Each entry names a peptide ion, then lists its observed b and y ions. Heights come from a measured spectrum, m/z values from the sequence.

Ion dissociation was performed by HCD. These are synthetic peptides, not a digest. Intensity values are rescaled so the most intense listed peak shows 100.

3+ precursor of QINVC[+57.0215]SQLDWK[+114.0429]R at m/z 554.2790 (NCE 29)
175.119	19	y(1)
242.150	7	b(2)
302.172	4	y(3)++
356.193	6	b(3)
359.685	5	y(4)++
416.227	6	y(5)++
417.257	18	y(2)
455.261	10	b(4)
523.773	5	y(7)++
603.336	48	y(3)
603.788	26	y(8)++
615.292	8	b(5)
653.322	8	y(9)++
702.324	11	b(6)
710.344	6	y(10)++
718.363	100	y(4)
830.383	5	b(7)
831.447	58	y(5)
943.467	4	b(8)
959.506	13	y(6)
1046.538	17	y(7)
1206.568	7	y(8)

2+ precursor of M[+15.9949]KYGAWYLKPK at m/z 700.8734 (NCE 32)
147.113	18	y(1)
244.166	100	y(2)
276.138	35	b(2)
372.261	22	y(3)
439.201	26	b(3)
485.345	5	y(4)
496.222	3	b(4)
563.308	8	y(9)++
567.260	7	b(5)
627.356	6	y(10)++
648.408	9	y(5)
753.339	8	b(6)
834.487	11	y(6)
905.524	6	y(7)
916.402	7	b(7)
962.546	36	y(8)
1029.486	12	b(8)
1125.609	41	y(9)
1157.581	11	b(9)

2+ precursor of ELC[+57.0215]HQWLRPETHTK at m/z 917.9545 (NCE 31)
147.113	11	y(1)
243.134	8	b(2)
248.160	57	y(2)
385.219	40	y(3)
403.165	19	b(3)
486.267	53	y(4)
540.224	44	b(4)
648.346	12	y(10)++
668.282	73	b(5)
712.362	94	y(6)
716.876	67	y(11)++
794.378	68	b(12)++
796.891	58	y(12)++
844.902	94	b(13)++
853.433	44	y(13)++
868.464	65	y(7)
967.445	31	b(7)
981.548	50	y(8)
1123.547	76	b(8)
1167.627	100	y(9)
1295.686	60	y(10)
1349.642	45	b(10)
1432.744	36	y(11)
1450.690	16	b(11)
1587.749	20	b(12)

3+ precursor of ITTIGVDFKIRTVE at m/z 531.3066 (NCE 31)
148.060	8	y(1)
215.139	36	b(2)
316.187	2	b(3)
446.766	27	y(7)++
504.278	19	y(4)
553.814	6	y(9)++
582.325	66	y(10)++
617.362	20	y(5)
638.867	39	y(11)++
689.390	100	y(12)++
700.388	1	b(7)
739.914	81	y(13)++
745.457	13	y(6)
892.525	12	y(7)
975.551	1	b(9)
1007.552	22	y(8)
1106.620	3	y(9)
1163.642	22	y(10)
1276.726	3	y(11)

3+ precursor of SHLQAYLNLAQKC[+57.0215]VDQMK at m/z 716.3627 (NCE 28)
136.075	11	imm. Y
147.113	22	y(1)
225.098	100	b(2)
261.123	3	y(4)++
278.153	10	y(2)
338.182	48	b(3)
406.212	15	y(3)
407.216	4	b(7)++
454.720	2	y(7)++
464.238	4	b(8)++
466.241	14	b(4)
520.780	9	b(9)++
521.239	5	y(4)
537.278	12	b(5)
554.268	4	y(9)++
610.810	3	y(10)++
620.307	9	y(5)
667.831	9	y(11)++
700.341	15	b(6)
724.373	12	y(12)++
764.390	3	b(13)++
780.338	25	y(6)
805.905	12	y(13)++
813.425	14	b(7)
841.424	37	y(14)++
871.438	15	b(15)++
905.453	56	y(15)++
908.433	19	y(7)
927.468	21	b(8)
935.467	7	b(16)++
961.995	86	y(16)++
1036.491	12	y(8)
1040.552	8	b(9)
1107.529	17	y(9)
1111.589	7	b(10)
1334.656	8	y(11)

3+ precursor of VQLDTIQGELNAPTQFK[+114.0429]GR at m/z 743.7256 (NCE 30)
175.119	4	y(1)
228.134	83	b(2)
232.140	17	y(2)
311.177	1	y(4)++
341.218	9	b(3)
425.730	1	y(6)++
456.245	4	b(4)
474.257	46	y(7)++
509.775	9	y(8)++
557.293	7	b(5)
566.797	2	y(9)++
621.347	18	y(4)
623.339	3	y(10)++
670.377	6	b(6)
716.371	5	y(12)++
749.405	11	y(5)
780.400	7	y(13)++
798.436	4	b(7)
836.942	3	y(14)++
850.453	12	y(6)
855.457	3	b(8)
887.466	2	y(15)++
944.979	3	y(16)++
947.506	100	y(7)
984.500	9	b(9)
1001.521	6	y(17)++
1018.543	24	y(8)
1097.584	2	b(10)
1132.586	23	y(9)
1245.670	9	y(10)
1282.664	2	b(12)
1374.712	3	y(11)
1431.734	11	y(12)
1559.792	3	y(13)

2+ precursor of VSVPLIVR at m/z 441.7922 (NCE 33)
175.119	6	y(1)
187.108	12	b(2)
274.187	3	y(2)
299.208	25	y(5)++
387.271	13	y(3)
500.355	13	y(4)
597.408	100	y(5)
696.477	10	y(6)
783.509	19	y(7)

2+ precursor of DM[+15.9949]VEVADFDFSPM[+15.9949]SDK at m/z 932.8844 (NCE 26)
262.140	3	y(2)
263.070	100	b(2)
349.172	8	y(3)
362.138	55	b(3)
491.181	84	b(4)
590.249	45	b(5)
593.260	57	y(5)
661.286	19	b(6)
680.292	28	y(6)
776.313	4	b(7)
827.360	23	y(7)
923.382	9	b(8)
942.387	34	y(8)
1038.408	4	b(9)
1089.456	32	y(9)
1185.477	8	b(10)
1204.483	59	y(10)
1272.509	3	b(11)
1275.520	100	y(11)
1374.588	37	y(12)
1503.631	19	y(13)
1602.699	4	y(14)

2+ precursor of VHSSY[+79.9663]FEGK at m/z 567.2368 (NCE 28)
147.113	3	y(1)
204.134	13	y(2)
237.135	53	b(2)
324.167	6	b(3)
333.177	3	y(3)
480.245	3	y(4)
517.703	67	y(8)++
654.228	2	b(5)
723.275	3	y(5)
801.297	4	b(6)
810.307	12	y(6)
897.339	100	y(7)
930.339	6	b(7)
987.361	4	b(8)
1034.398	2	y(8)

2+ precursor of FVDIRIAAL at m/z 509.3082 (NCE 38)
132.102	12	y(1)
203.139	7	y(2)
247.144	9	b(2)
316.182	2	b(5)++
362.171	5	b(3)
543.361	16	y(5)
631.356	9	b(5)
656.445	75	y(6)
744.440	3	b(6)
771.472	100	y(7)
815.477	5	b(7)
870.541	13	y(8)
886.515	4	b(8)

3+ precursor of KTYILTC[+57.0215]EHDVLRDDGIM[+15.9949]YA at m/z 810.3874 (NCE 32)
230.150	24	b(2)
253.118	100	y(2)
393.213	8	b(3)
400.154	30	y(3)
506.297	14	b(4)
573.784	4	b(9)++
619.381	10	b(5)
631.298	18	b(10)++
710.830	4	y(12)++
815.424	6	b(13)++
855.367	6	y(14)++
872.938	4	b(14)++
905.890	6	y(15)++
930.451	24	b(15)++
958.962	38	b(16)++
962.432	8	y(16)++
1009.502	8	b(8)
1015.504	34	b(17)++
1069.498	12	y(9)
1089.022	22	b(18)++
1100.506	6	y(18)++
1151.030	8	y(19)++
1168.567	6	y(10)
1261.588	4	b(10)
1283.594	8	y(11)

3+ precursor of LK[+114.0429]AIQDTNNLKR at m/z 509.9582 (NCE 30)
175.119	16	y(1)
265.674	4	y(4)++
303.214	11	y(2)
322.696	5	y(5)++
334.708	4	b(5)++
356.229	15	b(2)
373.219	31	y(6)++
392.222	4	b(6)++
416.298	11	y(3)
427.266	20	b(3)
430.733	7	y(7)++
442.745	2	b(7)++
494.762	31	y(8)++
530.341	20	y(4)
540.350	16	b(4)
551.304	27	y(9)++
556.788	2	b(9)++
586.823	100	y(10)++
613.330	2	b(10)++
644.384	29	y(5)
668.409	5	b(5)
707.892	38	y(11)++
745.432	18	y(6)
783.436	11	b(6)
860.458	30	y(7)
884.484	2	b(7)
988.517	21	y(8)
998.527	2	b(8)
1101.601	3	y(9)
1112.569	1	b(9)
1172.638	1	y(10)